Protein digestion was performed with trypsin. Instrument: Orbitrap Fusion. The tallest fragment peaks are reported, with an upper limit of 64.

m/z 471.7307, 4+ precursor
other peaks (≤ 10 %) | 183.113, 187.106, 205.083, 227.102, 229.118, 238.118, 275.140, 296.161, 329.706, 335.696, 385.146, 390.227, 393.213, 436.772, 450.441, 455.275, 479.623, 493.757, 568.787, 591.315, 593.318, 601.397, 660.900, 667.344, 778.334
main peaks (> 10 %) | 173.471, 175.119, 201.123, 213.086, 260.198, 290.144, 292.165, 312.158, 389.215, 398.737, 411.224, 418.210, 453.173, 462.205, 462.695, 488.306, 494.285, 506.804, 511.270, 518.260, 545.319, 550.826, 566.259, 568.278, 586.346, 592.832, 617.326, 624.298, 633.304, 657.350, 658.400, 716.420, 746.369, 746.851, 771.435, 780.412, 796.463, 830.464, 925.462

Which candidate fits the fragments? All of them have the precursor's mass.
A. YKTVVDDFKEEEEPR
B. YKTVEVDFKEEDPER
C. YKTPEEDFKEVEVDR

The answer is YKTPEEDFKEVEVDR, option C.

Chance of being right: 99%
Annotation: y6 at 746.37; y3 at 389.22; y4 at 518.26; y1 at 175.12; y8 2+ at 511.27; y5 at 617.33; y10 2+ at 633.30; b2 at 292.17; y10-H2O 2+ at 624.30; y2 at 290.14; y9 2+ at 568.79; b3 at 393.21; b2-NH3 at 275.14